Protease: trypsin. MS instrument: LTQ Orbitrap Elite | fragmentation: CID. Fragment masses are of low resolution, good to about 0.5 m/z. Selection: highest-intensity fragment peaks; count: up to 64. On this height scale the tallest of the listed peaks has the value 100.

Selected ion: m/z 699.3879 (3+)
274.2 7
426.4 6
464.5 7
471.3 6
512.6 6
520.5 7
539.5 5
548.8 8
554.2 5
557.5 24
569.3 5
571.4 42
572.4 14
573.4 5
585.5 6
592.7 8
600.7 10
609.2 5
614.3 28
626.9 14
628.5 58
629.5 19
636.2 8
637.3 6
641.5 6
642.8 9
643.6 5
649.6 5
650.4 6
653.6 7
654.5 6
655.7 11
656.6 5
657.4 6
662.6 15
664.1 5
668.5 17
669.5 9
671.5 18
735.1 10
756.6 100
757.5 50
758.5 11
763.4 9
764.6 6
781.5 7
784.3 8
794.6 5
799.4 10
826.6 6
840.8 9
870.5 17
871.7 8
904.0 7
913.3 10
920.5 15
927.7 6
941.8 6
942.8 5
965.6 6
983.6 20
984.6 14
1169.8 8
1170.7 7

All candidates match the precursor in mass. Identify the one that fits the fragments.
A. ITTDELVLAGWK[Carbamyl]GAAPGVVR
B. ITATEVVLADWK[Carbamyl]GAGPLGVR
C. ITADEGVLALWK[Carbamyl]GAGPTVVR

Select C (ITADEGVLALWK[Carbamyl]GAGPTVVR). Count the b and y ions that match: 4 for A, 4 for B and 17 for C.

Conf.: fairly high
Peaks accounted for:
  274.2 y2
  557.5 y10++
  569.3 b6-H2O
  571.4 y5
  572.4 y5 M+1
  585.5 b11++
  614.3 y11++
  628.5 y6
  629.5 y6 M+1
  649.6 y12++
  735.1 b14++
  756.6 y8
  757.5 y8 M+1
  763.4 b15++
  781.5 b8-H2O
  799.4 b8
  870.5 b9
  871.7 b9 M+1
  927.7 y9
  941.8 y18++
  965.6 b10-H2O
  983.6 b10
  984.6 b10 M+1
  1169.8 b11
  1170.7 b11 M+1